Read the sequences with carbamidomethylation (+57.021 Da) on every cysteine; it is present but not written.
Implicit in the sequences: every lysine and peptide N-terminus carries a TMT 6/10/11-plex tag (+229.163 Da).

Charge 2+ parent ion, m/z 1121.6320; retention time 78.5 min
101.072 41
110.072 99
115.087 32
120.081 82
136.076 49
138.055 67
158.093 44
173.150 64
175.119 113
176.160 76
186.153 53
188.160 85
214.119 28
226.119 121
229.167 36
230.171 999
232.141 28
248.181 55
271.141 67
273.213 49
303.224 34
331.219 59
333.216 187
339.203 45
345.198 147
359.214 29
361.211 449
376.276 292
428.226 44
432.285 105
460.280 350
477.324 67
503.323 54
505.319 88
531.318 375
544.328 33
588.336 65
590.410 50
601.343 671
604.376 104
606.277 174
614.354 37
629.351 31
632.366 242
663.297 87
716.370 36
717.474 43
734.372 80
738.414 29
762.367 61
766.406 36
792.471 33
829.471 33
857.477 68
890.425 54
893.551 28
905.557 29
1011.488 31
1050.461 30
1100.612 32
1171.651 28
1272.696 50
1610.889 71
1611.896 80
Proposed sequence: MVATPQITAGTILDGVNVGR
Match confidence: secure
Modifications: only the fixed ones; Precursor error: +6.3 ppm; Explained intensity: 64%; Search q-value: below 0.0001; Protein match: Supervillin (Svil, Q8K4L3); Organism: Mus musculus; Order taken from the database: P5-Q6, G10-L13, G15-V18
Peak labels: y_1 at 175.119, y_2 at 232.141, y_6 at 601.343, y_7 at 716.370, y_11 at 1100.612, y_12 at 1171.651, y_13 at 1272.696, y_16 at 1610.889, b_1 at 361.211, b_2 at 460.280, b_3 at 531.318, b_4 at 632.366, b_6 at 857.477, y_1-NH3 at 158.093, y_4-NH3 at 428.226, b_4-H2O at 614.354, a_1 at 333.216, a_2 at 432.285, a_3 at 503.323, int. VN at 214.119, int. PQ at 226.119, int. GVN at 271.141, int. PQI at 339.203, imm(Q) at 101.072, intact tag at 230.171, y_16 isotope at 1611.896
Looks chimeric with: TCDGVQCAFEELVEK [z=2] - y_1 at 376.276, y_2 at 505.319, b_3 at 606.277, b_4 at 663.297, y_4 at 717.474, b_5 at 762.367, b_6 at 890.425, b_7 at 1050.461

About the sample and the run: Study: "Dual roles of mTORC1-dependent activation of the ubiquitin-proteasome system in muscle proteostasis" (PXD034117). Material from Mus musculus was analysed. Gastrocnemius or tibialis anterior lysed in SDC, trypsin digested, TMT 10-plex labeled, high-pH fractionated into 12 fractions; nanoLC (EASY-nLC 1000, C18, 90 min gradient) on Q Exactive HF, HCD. Sample conditions: material: skeletal muscle. The protease here was trypsin. Instrument = Q Exactive HF.